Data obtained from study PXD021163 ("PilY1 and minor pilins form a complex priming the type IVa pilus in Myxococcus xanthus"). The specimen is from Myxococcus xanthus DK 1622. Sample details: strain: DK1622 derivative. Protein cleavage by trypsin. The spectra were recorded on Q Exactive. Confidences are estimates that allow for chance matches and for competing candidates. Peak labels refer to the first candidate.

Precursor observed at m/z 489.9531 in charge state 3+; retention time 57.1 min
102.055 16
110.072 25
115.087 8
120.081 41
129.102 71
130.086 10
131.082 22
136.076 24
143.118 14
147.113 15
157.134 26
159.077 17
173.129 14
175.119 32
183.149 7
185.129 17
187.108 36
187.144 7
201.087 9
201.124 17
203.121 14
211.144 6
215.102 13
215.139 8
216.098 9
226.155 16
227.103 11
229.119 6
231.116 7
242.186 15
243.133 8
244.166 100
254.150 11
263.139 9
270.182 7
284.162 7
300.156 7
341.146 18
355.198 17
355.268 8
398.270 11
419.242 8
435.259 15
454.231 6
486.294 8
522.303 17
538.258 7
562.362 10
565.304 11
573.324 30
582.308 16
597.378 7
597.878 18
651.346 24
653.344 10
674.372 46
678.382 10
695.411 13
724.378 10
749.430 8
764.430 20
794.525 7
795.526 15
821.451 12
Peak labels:
147.113 y1 +K
244.166 y2 +P
187.108 y3²⁺ +E
486.294 y4 +L
573.324 y5 +S
674.372 y6 +T
242.186 b2 +LK
355.268 b3 +L
695.411 b6 +PEN
129.102 y1-H2O
130.086 y1-NH3
226.155 y2-H2O
355.198 y3-H2O
678.382 b6-NH3
341.146 int(PEN)
454.231 int(LPEN)
102.055 imm(E)
Candidate sequences:
* LKLPENVTSLEPK | near certain
PTMs: none
Molecular formula: C66H114N16O21
Precursor error: +2.1 ppm
Intensity explained: 41%
Species: Myxococcus xanthus